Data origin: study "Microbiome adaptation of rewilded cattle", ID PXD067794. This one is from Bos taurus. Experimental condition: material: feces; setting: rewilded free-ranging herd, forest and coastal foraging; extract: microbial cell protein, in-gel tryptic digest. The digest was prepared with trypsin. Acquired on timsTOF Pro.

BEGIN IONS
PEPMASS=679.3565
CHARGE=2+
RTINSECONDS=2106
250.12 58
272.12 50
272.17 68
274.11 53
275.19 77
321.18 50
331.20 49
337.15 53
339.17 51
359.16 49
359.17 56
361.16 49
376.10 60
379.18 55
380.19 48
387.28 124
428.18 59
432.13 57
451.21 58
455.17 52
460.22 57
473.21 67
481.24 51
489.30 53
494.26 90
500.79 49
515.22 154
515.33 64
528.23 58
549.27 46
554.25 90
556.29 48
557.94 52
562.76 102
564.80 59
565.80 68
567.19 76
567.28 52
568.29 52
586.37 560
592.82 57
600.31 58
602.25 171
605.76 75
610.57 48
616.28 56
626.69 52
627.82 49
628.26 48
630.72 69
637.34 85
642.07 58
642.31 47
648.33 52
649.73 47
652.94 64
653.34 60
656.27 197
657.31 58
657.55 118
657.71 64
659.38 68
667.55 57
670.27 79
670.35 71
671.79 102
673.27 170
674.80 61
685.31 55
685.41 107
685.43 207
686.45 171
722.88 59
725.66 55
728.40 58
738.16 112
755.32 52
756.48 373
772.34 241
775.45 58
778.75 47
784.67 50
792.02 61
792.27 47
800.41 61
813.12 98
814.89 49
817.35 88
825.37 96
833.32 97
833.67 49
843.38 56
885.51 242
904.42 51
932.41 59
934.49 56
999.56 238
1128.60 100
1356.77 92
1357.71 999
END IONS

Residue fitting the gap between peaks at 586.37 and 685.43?
Gap: 99.06 | Match: valine (V) | Residue mass: 99.07

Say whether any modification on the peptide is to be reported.
Nope.

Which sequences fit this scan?
SAAENEAVAQLVR
Confidence in the match: confident, 99%

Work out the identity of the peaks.
272.12 int(AAE), 359.16 b4, 387.28 y3, 473.21 b5, 515.33 y4, 556.29 y10-NH3++, 564.80 y10++, 586.37 y5, 602.25 b6, 670.35 p-H2O++, 673.27 b7, 685.43 y6, 755.32 b8-NH3, 756.48 y7, 772.34 b8, 825.37 b9-H2O, 843.38 b9, 885.51 y8, 999.56 y9, 1128.60 y10, 1357.71 p